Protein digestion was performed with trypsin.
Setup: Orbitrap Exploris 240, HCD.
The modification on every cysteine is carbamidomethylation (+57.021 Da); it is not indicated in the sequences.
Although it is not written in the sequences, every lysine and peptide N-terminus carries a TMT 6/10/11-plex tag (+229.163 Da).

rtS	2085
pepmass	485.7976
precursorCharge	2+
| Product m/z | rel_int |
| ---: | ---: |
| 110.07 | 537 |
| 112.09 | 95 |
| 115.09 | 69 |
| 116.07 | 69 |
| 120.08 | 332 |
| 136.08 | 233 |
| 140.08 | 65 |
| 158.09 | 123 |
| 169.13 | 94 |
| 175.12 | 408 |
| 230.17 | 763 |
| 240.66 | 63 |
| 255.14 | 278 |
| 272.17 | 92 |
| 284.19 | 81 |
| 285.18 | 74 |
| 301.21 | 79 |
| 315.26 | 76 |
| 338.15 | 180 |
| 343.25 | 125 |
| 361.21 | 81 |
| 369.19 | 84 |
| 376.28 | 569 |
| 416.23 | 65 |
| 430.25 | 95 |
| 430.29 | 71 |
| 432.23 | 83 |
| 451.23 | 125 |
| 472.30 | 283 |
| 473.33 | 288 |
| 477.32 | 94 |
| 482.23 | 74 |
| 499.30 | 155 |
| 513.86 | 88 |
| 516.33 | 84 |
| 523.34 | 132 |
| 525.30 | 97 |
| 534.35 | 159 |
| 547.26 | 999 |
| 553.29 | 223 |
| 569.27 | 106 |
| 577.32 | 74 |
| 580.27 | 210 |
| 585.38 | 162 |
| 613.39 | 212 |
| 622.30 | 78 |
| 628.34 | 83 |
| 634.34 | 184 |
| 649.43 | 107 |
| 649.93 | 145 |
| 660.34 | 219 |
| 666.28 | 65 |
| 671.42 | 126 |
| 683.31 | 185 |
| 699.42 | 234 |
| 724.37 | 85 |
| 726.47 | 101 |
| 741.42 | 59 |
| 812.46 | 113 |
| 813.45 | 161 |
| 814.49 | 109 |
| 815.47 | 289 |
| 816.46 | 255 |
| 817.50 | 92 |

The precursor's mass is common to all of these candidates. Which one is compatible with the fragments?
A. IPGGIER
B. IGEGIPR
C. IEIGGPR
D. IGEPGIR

(C)
Ion types: b and y; matched: 3 for A, 5 for B, 8 for C and 3 for D.

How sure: fairly confident
Ion assignments: imm. R-17 at 112.09 | y1-17 at 158.09 | y1 at 175.12 | tag ion at 230.17 | y2-17 at 255.14 | y2 at 272.17 | a1 at 315.26 | b1 at 343.25 | y4-17 at 369.19 | b2 at 472.30 | y5 at 499.30 | b3 at 585.38 | y6 at 628.34 | a5 at 671.42 | b5 at 699.42